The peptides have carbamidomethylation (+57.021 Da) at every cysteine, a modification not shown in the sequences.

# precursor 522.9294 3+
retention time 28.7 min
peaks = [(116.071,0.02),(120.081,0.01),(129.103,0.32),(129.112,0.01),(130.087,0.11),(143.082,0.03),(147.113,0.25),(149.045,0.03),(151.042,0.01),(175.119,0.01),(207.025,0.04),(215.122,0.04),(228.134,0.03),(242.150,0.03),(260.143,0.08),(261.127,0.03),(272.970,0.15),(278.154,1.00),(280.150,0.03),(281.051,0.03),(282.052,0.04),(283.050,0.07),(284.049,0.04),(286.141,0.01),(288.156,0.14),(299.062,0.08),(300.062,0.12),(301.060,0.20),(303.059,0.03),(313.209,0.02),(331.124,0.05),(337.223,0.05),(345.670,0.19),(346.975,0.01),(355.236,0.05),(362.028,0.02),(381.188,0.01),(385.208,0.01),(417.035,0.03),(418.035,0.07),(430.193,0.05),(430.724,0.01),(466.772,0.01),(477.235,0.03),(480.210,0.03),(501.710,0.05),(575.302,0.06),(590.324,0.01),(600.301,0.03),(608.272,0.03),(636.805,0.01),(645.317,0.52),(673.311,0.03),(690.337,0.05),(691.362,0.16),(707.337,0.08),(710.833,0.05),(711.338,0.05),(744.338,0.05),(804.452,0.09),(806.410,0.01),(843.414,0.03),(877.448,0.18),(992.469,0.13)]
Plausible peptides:
  RRFDDAVVQSDMK - confident, 99%
PTMs: none
Formula: C65H107N21O22S
Theoretical neutral mass: 1565.7620 Da
Error: +2.8 ppm
Bonds covered: 9 of 12
Source protein: Heat shock cognate 71 kDa protein (HSPA8, P11142)
Taxon: Homo sapiens
Observed mass: 1565.766 Da
Annotated peaks: Imm-F (120.081) | y1-H2O (129.103) | a1 (129.112) | y1-NH3 (130.087) | y1 (147.113) | int VQ (228.134) | y2-H2O (260.143) | y2-NH3 (261.127) | y2 (278.154) | int DAV (286.141) | b4++ (288.156) | b2 (313.209) | int QSD (331.124) | b5++ (345.670) | b6++ (381.188) | int DAVV (385.208) | int VQSD (430.193) | b7++ (430.724) | y4 (480.210) | b4 (575.302) | y5 (608.272) | b11-NH3++ (636.805) | b11++ (645.317) | b5-NH3 (673.311) | b5 (690.337) | y6 (707.337) | b12++ (710.833) | b12++ iso1 (711.338) | b6-NH3 (744.338) | y7 (806.410) | b7-NH3 (843.414) | y8 (877.448) | y9 (992.469)

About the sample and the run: Source organism: Homo sapiens. Spectra were acquired by HCD fragmentation.